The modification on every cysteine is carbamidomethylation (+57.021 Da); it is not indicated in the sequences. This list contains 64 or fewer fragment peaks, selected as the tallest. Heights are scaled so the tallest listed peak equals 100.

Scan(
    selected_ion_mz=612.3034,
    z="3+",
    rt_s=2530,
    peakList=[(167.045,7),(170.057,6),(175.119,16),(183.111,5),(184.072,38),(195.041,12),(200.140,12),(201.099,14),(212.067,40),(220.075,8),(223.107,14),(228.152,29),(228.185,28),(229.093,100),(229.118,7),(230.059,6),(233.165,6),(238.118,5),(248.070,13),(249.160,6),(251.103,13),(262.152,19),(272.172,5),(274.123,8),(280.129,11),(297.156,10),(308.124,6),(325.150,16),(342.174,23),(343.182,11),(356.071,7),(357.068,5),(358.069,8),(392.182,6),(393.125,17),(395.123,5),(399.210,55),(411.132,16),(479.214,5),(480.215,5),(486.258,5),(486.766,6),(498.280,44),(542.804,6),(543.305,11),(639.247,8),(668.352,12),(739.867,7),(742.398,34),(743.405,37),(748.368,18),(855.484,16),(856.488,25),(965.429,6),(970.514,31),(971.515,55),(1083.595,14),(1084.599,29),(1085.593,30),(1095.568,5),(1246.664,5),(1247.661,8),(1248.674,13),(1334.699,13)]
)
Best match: NNICSYLDLMLVHSR
P(correct): 99%
Chemical formula: C78H127N23O24S2
Precursor mass error: +1.0 ppm
Intensity explained: 52%
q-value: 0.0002
Neutral mass: 1833.888 Da
Residues whose order the peaks leave open: C4-S5, M10-L11
Fragment matches: y1 = 175.119 | a2 = 201.099 | b2-NH3 = 212.067 | int(CS-CO) = 220.075 | int(SY-CO) = 223.107 | b2 = 229.093 | int(LD) = 229.118 | int(CS-H2O) = 230.059 | int(CS) = 248.070 | int(SY) = 251.103 | y2 = 262.152 | int(IC) = 274.123 | b3-NH3 = 325.150 | b3 = 342.174 | int(YLD) = 392.182 | int(CSY-H2O) = 393.125 | y3 = 399.210 | int(CSY) = 411.132 | int(SYLD) = 479.214 | y4 = 498.280 | y6 = 742.398 | y7 = 855.484 | y8 = 970.514 | y9 = 1083.595 | y10 = 1246.664 | y10 isotope = 1247.661

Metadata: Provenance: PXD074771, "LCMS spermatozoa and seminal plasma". Sampled organism(s): Equus caballus. Recorded for this sample: material: seminal plasma. Proteolysis was carried out with trypsin. Note that the data were acquired on Q Exactive HF with HCD fragmentation.